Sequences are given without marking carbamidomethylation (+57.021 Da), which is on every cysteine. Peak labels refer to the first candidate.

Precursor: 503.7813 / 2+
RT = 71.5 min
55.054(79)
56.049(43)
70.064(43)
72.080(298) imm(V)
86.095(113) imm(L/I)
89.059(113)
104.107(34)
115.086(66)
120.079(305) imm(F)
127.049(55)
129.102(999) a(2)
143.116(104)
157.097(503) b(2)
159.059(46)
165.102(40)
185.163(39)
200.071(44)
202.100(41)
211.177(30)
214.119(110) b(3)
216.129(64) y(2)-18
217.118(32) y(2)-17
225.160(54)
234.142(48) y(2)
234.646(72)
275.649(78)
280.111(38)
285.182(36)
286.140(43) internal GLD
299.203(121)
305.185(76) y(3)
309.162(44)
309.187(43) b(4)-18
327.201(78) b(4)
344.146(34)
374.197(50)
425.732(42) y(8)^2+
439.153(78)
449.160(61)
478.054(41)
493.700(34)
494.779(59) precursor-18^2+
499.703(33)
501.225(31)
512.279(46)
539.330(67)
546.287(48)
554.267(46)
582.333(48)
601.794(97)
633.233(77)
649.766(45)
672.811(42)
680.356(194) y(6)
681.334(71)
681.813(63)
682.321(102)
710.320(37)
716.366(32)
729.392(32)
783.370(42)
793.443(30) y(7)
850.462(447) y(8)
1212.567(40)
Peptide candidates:
* GVGLDFLASK, almost certain
Monoisotopic mass: 1005.5495 Da
Precursor error: -1.4 ppm
Cleavages seen: 5 of 9
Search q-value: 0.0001
Measured neutral mass: 1005.548 Da
Stretches of unproven order: G1-V2, D5-L7, S9-K10

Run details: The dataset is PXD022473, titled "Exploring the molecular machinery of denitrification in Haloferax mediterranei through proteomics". Sample origin: Haloferax mediterranei ATCC 33500. Sample conditions: strain: R-4 (ATCC 33500); material: membrane fraction (detergent micelles); genotype: wild type; treatment: anaerobic with 50 mM nitrate (denitrifying); time: 6 days anaerobic incubation; medium: 20% salt water with 0.5% yeast extract; extract: Triton X-100 solubilised membrane proteins; method: reversed-phase peptide LC, positive ESI QTOF, Auto MS/MS. The peptides come from proteins digested with trypsin. MS/MS fragmentation: CID.